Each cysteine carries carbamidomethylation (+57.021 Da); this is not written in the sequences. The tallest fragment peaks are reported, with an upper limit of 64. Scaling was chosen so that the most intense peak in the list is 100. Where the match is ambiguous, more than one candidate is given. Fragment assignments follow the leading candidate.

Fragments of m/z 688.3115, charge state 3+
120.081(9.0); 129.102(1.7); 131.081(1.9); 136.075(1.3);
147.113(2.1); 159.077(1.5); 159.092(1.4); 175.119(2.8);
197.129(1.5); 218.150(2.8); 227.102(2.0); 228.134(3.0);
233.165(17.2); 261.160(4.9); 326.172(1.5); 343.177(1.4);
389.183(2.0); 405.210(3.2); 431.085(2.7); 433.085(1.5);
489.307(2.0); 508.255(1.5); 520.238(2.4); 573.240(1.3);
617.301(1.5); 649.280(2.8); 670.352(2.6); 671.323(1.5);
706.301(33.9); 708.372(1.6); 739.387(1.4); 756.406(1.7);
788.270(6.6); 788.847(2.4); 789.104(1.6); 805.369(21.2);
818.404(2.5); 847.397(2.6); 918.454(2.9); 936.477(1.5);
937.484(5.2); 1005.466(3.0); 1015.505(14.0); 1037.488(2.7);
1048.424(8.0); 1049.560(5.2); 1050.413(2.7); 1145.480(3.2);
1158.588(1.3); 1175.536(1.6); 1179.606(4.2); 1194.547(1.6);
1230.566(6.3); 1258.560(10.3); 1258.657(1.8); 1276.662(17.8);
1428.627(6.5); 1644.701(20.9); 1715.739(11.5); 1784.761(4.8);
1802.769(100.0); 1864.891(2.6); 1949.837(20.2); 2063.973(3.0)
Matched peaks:
- imm(F), 120.081
- internal-SA-CO, 131.081
- internal-SA, 159.077
- y1, 175.119
- a2, 233.165
- b2, 261.160
- internal-DPL, 326.172
- y3, 405.210
- y9²⁺, 508.255
- y4, 520.238
- y5, 649.280
- y6, 706.301
- y7, 805.369
- y8, 918.454
- y9, 1015.505
- b9, 1048.424
- b10, 1145.480
- a11, 1230.566
- b11, 1258.560
- y12, 1428.627
- y14, 1644.701
- y15, 1715.739
- y16-H2O, 1784.761
- y16, 1802.769
- y17, 1949.837
Sequence: LFSASEFEDPLVGEDTER and a sodium ion in place of a proton (+21.982 Da), position not fixed by the fragments (probable, 90%)

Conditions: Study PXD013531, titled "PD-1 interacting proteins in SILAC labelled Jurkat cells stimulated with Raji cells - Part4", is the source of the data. This sample is of Homo sapiens origin. Conditions of this sample: strain: Jurkat T cells with heavy-labelled Raji B cells; material: PD-1-OST affinity-purified complexes from cell lysate; extract: Strep-Tactin affinity purification. The peptides come from proteins digested with trypsin. Tandem mass spectra were obtained on Orbitrap Fusion Lumos. The peak lists were processed by MaxQuant, which moves fragments of known charge to their 1+ m/z.